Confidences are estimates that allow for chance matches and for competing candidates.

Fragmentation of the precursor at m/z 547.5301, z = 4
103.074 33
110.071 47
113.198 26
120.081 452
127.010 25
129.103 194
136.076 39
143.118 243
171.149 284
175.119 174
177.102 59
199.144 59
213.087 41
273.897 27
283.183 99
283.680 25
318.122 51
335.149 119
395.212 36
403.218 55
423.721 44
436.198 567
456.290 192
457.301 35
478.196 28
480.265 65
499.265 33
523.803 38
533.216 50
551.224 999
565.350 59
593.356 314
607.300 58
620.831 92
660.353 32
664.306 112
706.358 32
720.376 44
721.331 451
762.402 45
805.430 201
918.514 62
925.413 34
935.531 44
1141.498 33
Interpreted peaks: imm(H) = 110.07, imm(F) = 120.08, a2 = 171.15, y1 = 175.12, b2 = 199.14, internal PD = 213.09, y2-NH3 = 318.12, y2 = 335.15, internal TRH = 395.21, b7++ = 403.22, y3 = 436.20, b4 = 456.29, b9++ = 523.80, y4-H2O = 533.22, y4 = 551.22, b5 = 593.36, b12++ = 660.35, y5 = 664.31, y6 = 721.33, b14++ = 762.40, b7 = 805.43, b8 = 918.51, y8 = 925.41, y10 = 1141.50
Proposed peptide: VVTRHPDLKTDGFGIDTC(+57.02)R (99%)
Modifications: carbamidomethylation on C18 | Chemical formula: C93H151N29O30S | Monoisotopic mass: 2186.0902 Da | Precursor error: +0.5 ppm | Bonds covered: 14 of 18 | Source protein: Calpain small subunit 1 (CAPNS1, P04632) | Position in protein: 127-145 | Precursor neutral mass: 2186.091 Da | Order taken from the database: T3-R4, P6-D7, T10-D11

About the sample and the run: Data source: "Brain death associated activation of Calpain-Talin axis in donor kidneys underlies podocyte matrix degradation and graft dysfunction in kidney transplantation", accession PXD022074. The sample originates from Homo sapiens. Recorded for this sample: run type: fraction series; material: kidney cortex biopsy, pooled; fraction: gel slice 18. The proteins had been digested by trypsin. The peptides were measured on Q Exactive HF.